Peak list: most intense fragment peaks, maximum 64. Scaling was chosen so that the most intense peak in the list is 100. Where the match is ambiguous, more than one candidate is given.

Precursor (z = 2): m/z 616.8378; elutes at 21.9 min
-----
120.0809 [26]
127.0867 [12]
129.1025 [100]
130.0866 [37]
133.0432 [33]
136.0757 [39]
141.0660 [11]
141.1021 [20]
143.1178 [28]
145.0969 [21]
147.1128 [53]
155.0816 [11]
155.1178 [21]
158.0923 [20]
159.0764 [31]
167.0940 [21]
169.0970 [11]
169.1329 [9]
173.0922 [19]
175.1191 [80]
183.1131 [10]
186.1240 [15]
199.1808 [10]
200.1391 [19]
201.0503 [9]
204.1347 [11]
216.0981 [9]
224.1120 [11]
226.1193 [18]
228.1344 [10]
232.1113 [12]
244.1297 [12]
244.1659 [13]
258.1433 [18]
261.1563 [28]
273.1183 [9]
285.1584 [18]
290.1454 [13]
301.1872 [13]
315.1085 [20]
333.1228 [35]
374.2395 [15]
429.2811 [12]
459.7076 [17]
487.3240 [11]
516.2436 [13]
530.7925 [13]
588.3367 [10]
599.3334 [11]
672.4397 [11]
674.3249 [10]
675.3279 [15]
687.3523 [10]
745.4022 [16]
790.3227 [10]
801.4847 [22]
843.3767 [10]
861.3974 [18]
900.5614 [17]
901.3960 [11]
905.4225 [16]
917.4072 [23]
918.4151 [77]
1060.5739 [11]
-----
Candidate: ATC(+57.02)VEK(+57.02)ILNK
Estimated probability: 0.80
Competing matches: ATC(+57.02)VE(+57.02)KILNK (confidence 0.10)
Protein match: Serotransferrin (TF, Q29443)
Fragment assignments for the leading candidate:
ion	m/z
y1-H2O	129.1025
y1-NH3	130.0866
imm(C(cam))	133.0432
a2	145.0969
y1	147.1128
b2-H2O	155.0816
b2	173.0922
y2-NH3	244.1297
y2	261.1563
b3-H2O	315.1085
b3	333.1228
y3	374.2395
y4	487.3240
y8²⁺	530.7925
y5	672.4397
y6	801.4847
y8	1060.5739

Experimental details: Taxon: Megalocytivirus sp. Sample conditions: strain: FD201807; material: supernatant of virus-infected cells; genome: OQ475017. Protease for the digest: trypsin. Instrument used: Q Exactive HF. Fragmentation used: HCD.